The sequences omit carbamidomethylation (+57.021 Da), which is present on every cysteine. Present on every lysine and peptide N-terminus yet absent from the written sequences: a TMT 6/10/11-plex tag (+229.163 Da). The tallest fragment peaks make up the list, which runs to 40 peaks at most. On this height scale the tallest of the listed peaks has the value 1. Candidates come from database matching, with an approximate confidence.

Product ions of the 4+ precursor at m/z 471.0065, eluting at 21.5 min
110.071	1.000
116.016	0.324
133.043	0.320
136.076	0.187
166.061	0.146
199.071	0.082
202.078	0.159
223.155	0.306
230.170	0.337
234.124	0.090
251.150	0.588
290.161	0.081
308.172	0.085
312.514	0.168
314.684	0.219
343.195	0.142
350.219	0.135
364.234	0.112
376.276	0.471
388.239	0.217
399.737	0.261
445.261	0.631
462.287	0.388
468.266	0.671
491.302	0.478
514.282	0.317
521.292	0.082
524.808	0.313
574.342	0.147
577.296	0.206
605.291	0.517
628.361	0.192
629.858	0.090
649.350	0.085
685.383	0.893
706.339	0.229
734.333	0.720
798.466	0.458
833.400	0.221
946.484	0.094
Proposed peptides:
* GTGCEVIHLGHDK (99%)
Elemental formula: C75[13C]8H135N21[15N]2O24S | Calculated monoisotopic mass: 1879.9980 Da | Error: -0.6 ppm | Matched intensity: 84% | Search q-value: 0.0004
What each peak is: 110.071 (immonium H); 133.043 (immonium C(cam)); 223.155 (int IH-CO); 230.170 (cleaved tag); 251.150 (int IH); 308.172 (int HLG); 312.514 (y6^3+); 314.684 (y3^2+); 343.195 (y4^2+); 350.219 (int VIH); 364.234 (int IHL); 376.276 (y1); 388.239 (b2); 399.737 (y5^2+); 445.261 (b3); 468.266 (y6^2+); 491.302 (y2); 524.808 (y7^2+); 574.342 (y8^2+); 577.296 (a4); 605.291 (b4); 628.361 (y3); 629.858 (y9-H2O^2+); 685.383 (y4); 706.339 (a5); 734.333 (b5); 798.466 (y5); 833.400 (b6); 946.484 (b7)

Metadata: In terms of species, the sample is from Chryseobacterium sp. P567. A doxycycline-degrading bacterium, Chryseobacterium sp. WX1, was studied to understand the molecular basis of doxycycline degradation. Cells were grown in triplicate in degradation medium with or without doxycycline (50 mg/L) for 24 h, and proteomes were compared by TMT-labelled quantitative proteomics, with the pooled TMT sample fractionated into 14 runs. The sample: strain: WX1; material: cells; time: 24 h; medium: doxycycline degradation medium. Digest: trypsin. Instrument: Orbitrap Exploris 480; fragmentation: HCD.